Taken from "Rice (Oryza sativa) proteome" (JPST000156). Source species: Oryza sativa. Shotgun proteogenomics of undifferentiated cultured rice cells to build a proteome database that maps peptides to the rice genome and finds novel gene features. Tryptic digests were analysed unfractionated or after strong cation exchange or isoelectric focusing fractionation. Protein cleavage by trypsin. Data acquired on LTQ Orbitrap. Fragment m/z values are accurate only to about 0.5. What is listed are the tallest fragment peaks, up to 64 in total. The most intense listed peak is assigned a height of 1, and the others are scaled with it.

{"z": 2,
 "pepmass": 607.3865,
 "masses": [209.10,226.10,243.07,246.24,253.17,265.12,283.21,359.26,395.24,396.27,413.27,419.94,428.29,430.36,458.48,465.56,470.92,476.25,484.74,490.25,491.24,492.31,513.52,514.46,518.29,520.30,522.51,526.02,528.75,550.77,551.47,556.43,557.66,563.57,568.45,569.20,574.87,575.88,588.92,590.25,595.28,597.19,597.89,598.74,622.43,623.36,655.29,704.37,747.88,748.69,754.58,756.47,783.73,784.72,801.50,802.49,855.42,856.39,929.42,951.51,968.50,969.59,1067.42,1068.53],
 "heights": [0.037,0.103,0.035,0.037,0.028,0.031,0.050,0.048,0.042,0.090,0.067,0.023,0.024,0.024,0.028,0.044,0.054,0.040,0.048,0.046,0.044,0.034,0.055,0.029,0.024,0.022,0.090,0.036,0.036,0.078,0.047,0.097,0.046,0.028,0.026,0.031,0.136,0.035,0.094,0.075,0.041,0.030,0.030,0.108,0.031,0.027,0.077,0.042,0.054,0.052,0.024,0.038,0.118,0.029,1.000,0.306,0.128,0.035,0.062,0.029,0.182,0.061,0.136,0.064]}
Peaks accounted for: y2+ (246.24) | y3+ (359.26) | b4-H2O+ (395.24) | b4-NH3+ (396.27) | b4+ (413.27) | y9++ (522.51) | y6+ (704.37) | b7+ (756.47) | y7+ (801.50) | y7+ isotope (802.49) | b8+ (855.42) | b8+ isotope (856.39) | y8+ (929.42) | b9-NH3+ (951.51) | b9+ (968.50) | b9+ isotope (969.59) | b10+ (1067.42) | b10+ isotope (1068.53)
Suggested sequence: LGNKPVFVLVK
Chance of being right: 0.99
Elemental formula: C59H100N14O13; Calculated monoisotopic mass: 1212.7594 Da; Cleavages seen: 8 of 10; Precursor neutral mass: 1212.758 Da